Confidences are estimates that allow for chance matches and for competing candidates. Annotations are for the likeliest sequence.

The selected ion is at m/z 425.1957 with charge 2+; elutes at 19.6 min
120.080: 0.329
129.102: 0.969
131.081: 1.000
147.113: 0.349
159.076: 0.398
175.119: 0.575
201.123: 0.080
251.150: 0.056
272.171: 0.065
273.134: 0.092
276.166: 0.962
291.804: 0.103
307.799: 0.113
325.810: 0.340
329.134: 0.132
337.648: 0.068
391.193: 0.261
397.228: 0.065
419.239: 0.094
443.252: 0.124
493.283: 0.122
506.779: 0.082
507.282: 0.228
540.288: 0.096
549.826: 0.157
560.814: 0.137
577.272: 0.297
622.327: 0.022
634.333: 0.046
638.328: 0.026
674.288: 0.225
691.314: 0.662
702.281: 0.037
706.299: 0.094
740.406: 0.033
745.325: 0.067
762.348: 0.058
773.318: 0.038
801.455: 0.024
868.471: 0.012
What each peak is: 131.081 [a2], 276.166 [y2], 691.314 [y5], 175.119 [y1], 159.076 [b2], 577.272 [y4], 391.193 [y3], 674.288 [y5-NH3], 337.648 [y5-NH3^2], 745.325 [y6-NH3], 762.348 [y6]
Proposed peptide: SANWDTR, probability 99%
PTMs: none
Calculated mass: 848.3777 Da
Precursor error: -1.0 ppm
Intensity explained: 53%
Bond coverage: 6 of 6
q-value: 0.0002
Source protein: TATA-binding protein-associated factor 172 (BTAF1, O14981)
Protein's organism: Homo sapiens
Order taken from the database: none

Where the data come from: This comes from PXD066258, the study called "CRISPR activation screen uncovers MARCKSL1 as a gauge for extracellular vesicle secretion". The sample material stems from Homo sapiens. Proteins were proteolysed with trypsin. Fragmentation was carried out by HCD.